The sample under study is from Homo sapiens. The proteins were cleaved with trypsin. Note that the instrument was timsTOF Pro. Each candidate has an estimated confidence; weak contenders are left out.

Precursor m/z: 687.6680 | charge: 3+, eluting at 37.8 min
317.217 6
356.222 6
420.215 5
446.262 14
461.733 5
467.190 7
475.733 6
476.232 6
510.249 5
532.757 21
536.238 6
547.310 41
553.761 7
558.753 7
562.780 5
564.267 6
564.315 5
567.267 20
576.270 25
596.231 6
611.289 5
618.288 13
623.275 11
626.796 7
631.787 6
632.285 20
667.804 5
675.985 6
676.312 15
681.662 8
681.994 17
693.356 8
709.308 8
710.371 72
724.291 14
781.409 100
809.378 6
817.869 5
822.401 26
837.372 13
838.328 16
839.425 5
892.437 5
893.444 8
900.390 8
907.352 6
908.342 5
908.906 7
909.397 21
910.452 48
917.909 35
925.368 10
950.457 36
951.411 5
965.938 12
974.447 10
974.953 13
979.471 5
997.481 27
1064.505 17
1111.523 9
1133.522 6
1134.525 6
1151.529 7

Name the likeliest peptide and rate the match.
LLEAHEEQNSEAYTEAVK
Match confidence: very strong, 99%
Could also be: none

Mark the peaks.
317.22 (y3) | 356.22 (b3) | 446.26 (y4) | 467.19 (EAHE internal) | 475.73 (b8^2+) | 476.23 (b8^2+ 13C) | 532.76 (b9^2+) | 547.31 (y5) | 564.32 (b5) | 567.27 (b10-H2O^2+) | 576.27 (b10^2+) | 611.29 (y11-H2O^2+) | 631.79 (b11-H2O^2+) | 632.29 (b11-NH3^2+) | 667.80 (b12-NH3^2+) | 676.31 (b12^2+) | 681.66 (precursor-H2O^3+) | 681.99 (precursor-NH3^3+) | 693.36 (b6) | 710.37 (y6) | 781.41 (y7) | 817.87 (y14^2+) | 822.40 (b7) | 892.44 (y8-H2O) | 908.91 (y16-H2O^2+) | 909.40 (y16-NH3^2+) | 910.45 (y8) | 917.91 (y16^2+) | 950.46 (b8) | 965.94 (y17-NH3^2+) | 974.45 (y17^2+) | 974.95 (y17^2+ 13C) | 979.47 (y9-H2O) | 997.48 (y9) | 1064.51 (b9) | 1111.52 (y10) | 1133.52 (b10-H2O) | 1134.53 (b10-H2O 13C) | 1151.53 (b10)

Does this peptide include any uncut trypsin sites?
No site was missed.

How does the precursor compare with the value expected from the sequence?
Against the calculated m/z of 687.6639, the error is +6.0 ppm.

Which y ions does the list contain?
y3, y4, y5, y6, y7, y8, y9, y10, y14, y16 and y17.